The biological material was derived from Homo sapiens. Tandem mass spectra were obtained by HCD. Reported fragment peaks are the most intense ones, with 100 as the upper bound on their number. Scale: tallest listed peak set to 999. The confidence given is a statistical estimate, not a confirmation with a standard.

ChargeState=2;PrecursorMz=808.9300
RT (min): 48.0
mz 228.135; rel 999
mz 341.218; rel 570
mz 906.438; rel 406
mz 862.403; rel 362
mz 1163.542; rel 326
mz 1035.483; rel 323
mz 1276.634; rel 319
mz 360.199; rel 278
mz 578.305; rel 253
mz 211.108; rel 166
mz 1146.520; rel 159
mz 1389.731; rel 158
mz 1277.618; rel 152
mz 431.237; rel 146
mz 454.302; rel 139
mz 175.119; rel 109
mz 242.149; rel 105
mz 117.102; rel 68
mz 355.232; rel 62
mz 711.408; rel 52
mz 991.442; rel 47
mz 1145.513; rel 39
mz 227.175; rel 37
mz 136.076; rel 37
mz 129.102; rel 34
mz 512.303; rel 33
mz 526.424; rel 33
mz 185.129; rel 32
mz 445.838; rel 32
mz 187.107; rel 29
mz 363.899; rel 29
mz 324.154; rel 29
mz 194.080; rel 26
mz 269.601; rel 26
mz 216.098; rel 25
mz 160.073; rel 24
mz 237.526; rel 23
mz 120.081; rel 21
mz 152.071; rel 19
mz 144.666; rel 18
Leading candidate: VQILQEVNDFAGQR - highly likely, 90%
Modified residues: none; Explained intensity: 78%; Backbone bonds with an ion: 9 of 13; Protein: Cdc42-interacting protein 4 (TRIP10, Q15642); Species: Homo sapiens; Measured neutral mass: 1615.845 Da
Marked peaks: 175.12 -> y1 +R; 360.20 -> y3 +GQ; 431.24 -> y4 +A; 578.31 -> y5 +F; 906.44 -> y8 +VND; 1035.48 -> y9 +E; 1163.54 -> y10 +Q; 1276.63 -> y11 +L; 228.14 -> b2 +VQ; 341.22 -> b3 +I; 454.30 -> b4 +L; 711.41 -> b6 +QE; 1146.52 -> y10-17; 211.11 -> b2-17; 227.18 -> internal IL; 242.15 -> internal QI; 355.23 -> internal QIL; 120.08 -> Imm-F